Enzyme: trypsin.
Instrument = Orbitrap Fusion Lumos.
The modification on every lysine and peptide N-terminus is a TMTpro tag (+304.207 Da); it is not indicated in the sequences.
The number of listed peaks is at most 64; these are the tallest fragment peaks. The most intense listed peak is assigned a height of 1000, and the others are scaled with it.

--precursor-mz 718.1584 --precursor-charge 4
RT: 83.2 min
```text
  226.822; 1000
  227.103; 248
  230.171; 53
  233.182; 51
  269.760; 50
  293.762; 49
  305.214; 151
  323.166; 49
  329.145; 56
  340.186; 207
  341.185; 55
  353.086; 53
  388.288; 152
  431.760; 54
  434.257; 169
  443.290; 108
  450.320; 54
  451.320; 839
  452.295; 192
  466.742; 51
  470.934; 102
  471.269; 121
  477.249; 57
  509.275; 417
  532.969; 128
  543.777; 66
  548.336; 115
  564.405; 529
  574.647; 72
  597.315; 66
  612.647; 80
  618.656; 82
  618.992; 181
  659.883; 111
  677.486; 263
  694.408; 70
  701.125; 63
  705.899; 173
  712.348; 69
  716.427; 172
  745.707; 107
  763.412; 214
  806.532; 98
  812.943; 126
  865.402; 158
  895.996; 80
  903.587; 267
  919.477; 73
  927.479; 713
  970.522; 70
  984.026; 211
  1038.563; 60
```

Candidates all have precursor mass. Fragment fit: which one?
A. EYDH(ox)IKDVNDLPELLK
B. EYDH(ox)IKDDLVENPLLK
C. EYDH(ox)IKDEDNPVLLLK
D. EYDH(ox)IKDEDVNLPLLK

EYDH(ox)IKDVNDLPELLK, labeled A. Matches (b and y ions) = 18 for A, 11 for B, 11 for C and 11 for D.

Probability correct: 90%
Annotated peaks: 227.10 = internal-PE | 305.21 = tag ion | 329.15 = internal-DVN | 340.19 = internal-LPE | 434.26 = b1 | 443.29 = y5-H2O^2 | 451.32 = y1 | 452.30 = y5^2 | 470.93 = b6^3 | 471.27 = b6^3 iso1 | 509.28 = b7^3 | 548.34 = internal-KD | 564.41 = y2 | 597.32 = b2 | 618.66 = b10^3 | 618.99 = b10^3 iso1 | 677.49 = y3 | 705.90 = b6^2 | 712.35 = b3 | 763.41 = b7^2 | 806.53 = y4 | 812.94 = b8^2 | 865.40 = b4 | 903.59 = y5 | 927.48 = b10^2 | 984.03 = b11^2